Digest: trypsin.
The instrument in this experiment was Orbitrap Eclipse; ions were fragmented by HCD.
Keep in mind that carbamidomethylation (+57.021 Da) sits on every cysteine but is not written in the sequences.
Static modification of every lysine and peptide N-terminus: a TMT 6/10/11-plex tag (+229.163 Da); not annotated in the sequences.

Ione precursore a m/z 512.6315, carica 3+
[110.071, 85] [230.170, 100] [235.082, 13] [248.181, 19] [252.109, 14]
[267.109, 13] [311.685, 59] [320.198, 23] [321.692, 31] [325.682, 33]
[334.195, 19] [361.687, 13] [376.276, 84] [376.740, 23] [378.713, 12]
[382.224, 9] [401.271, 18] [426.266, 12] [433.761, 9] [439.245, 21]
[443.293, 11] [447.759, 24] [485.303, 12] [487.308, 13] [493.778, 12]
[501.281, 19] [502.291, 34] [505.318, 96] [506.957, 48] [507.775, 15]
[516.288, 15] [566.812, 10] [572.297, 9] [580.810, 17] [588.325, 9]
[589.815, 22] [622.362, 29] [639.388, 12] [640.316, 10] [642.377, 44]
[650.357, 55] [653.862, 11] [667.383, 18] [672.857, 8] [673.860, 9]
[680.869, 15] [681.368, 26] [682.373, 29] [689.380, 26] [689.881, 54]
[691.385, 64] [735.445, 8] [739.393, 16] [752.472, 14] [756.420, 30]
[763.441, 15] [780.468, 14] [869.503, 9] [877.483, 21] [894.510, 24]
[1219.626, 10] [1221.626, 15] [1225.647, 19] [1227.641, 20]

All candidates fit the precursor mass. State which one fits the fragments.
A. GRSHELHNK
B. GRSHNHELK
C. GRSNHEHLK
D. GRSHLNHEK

Answer: D
b and y ions matched in the spectrum: 6 for A, 6 for B, 3 for C and 15 for D.

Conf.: firm
Assignments: immonium H = 110.071, cleaved tag = 230.170, internal NH = 252.109, internal HE = 267.109, y3(2+) = 321.692, b4-NH3(2+) = 325.682, b4(2+) = 334.195, y1 = 376.276, y4(2+) = 378.713, b5-NH3(2+) = 382.224, b2-NH3 = 426.266, b6-NH3(2+) = 439.245, b2 = 443.293, b6(2+) = 447.759, y2-H2O = 487.308, y2 = 505.318, p-NH3(3+) = 506.957, b7-NH3(2+) = 507.775, b7(2+) = 516.288, b8-NH3(2+) = 572.297, b8(2+) = 580.810, a4 = 639.388, y3 = 642.377, b4-NH3 = 650.357, b4 = 667.383, y4-NH3 = 739.393, a5 = 752.472, y4 = 756.420, b5-NH3 = 763.441, b5 = 780.468, y5 = 869.503, b6-NH3 = 877.483, b6 = 894.510